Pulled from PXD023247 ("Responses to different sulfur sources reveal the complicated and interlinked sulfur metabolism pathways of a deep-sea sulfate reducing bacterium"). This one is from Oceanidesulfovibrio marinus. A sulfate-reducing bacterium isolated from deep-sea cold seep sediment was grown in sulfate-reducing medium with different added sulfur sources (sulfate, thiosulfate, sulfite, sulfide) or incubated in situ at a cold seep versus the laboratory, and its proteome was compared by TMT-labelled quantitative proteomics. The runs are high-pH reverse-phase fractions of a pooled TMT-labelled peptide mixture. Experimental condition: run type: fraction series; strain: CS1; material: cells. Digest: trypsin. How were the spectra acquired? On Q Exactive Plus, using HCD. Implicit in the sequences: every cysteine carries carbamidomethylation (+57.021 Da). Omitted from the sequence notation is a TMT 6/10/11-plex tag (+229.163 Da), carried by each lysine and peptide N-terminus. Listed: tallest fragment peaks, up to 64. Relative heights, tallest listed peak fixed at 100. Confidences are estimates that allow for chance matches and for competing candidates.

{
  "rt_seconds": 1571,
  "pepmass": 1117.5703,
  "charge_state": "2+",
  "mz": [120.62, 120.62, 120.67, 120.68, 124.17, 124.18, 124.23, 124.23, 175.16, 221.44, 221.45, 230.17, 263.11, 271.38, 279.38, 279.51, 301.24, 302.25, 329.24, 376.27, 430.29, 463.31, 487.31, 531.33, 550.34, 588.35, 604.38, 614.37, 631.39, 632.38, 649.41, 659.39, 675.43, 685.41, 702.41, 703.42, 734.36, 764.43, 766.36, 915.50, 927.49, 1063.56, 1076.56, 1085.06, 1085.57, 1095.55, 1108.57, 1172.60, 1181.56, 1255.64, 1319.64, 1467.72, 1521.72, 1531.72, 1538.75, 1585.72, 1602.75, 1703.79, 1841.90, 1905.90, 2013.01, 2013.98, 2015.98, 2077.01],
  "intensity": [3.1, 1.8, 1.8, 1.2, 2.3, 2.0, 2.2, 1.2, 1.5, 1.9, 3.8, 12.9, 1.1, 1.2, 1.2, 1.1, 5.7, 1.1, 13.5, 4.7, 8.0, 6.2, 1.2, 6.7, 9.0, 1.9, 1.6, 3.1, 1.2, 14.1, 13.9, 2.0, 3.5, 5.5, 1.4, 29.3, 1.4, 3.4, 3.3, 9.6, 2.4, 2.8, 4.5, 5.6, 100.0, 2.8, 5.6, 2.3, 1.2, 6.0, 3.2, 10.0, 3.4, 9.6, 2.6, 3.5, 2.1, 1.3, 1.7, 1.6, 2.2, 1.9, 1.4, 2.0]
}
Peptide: VTTTAPDM(+15.99)SGTYDVSSK (high, 99%)
Modified residues: oxidation on M8
Theoretical neutral mass: 2233.1190 Da
Intensity explained: 84%
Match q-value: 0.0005
Observed mass: 2233.126 Da
Order not fixed by the main ion series: P6-D7, G10-T11
Assigned peaks: [(230.17, "intact tag"), (301.24, "a1"), (329.24, "b1"), (376.27, "y1"), (430.29, "b2"), (463.31, "y2"), (531.33, "b3"), (550.34, "y3"), (604.38, "a4"), (614.37, "b4-H2O"), (632.38, "b4"), (649.41, "y4"), (675.43, "a5"), (685.41, "b5-H2O"), (703.42, "b5"), (734.36, "y12-CH4SO^2"), (764.43, "y5"), (766.36, "y12^2"), (915.50, "b7"), (927.49, "y6"), (1085.57, "y8"), (1108.57, "parent-H2O^2"), (1172.60, "y9"), (1255.64, "y10-CH4SO"), (1319.64, "y10"), (1467.72, "y12-CH4SO"), (1521.72, "b13-CH4SO"), (1531.72, "y12"), (1538.75, "y13-CH4SO"), (1585.72, "b13"), (1602.75, "y13"), (1703.79, "y14"), (1841.90, "y16-CH4SO"), (1905.90, "y16")]